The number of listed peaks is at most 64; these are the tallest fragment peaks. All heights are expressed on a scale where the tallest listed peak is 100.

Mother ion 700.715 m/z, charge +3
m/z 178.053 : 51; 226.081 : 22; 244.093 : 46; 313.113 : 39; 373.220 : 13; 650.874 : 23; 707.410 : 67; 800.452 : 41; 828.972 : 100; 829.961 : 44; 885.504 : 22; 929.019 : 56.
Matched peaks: 373.22: y3 +PTR | 650.87: y11 2+ | 707.41: y12 2+ +L | 800.45: y13 2+ +W | 828.97: y14 2+ +G | 885.50: y15 2+ +L | 929.02: y16 2+ +S | 244.09: b2 +NE | 226.08: b2-H2O | 313.11: b3-H2O
Peptide candidates: {"NESLGWLVSFVLRPEPTR": 0.90}
Calculated monoisotopic mass: 2099.1164 Da | Intensity explained: 82% | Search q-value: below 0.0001 | Taxon: Amycolatopsis mediterranei | Observed mass: 2099.123 Da

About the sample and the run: Species sampled: Amycolatopsis mediterranei S699. Sample conditions: material: cells. The digesting enzyme was trypsin. What were the spectra measured on? Q Exactive.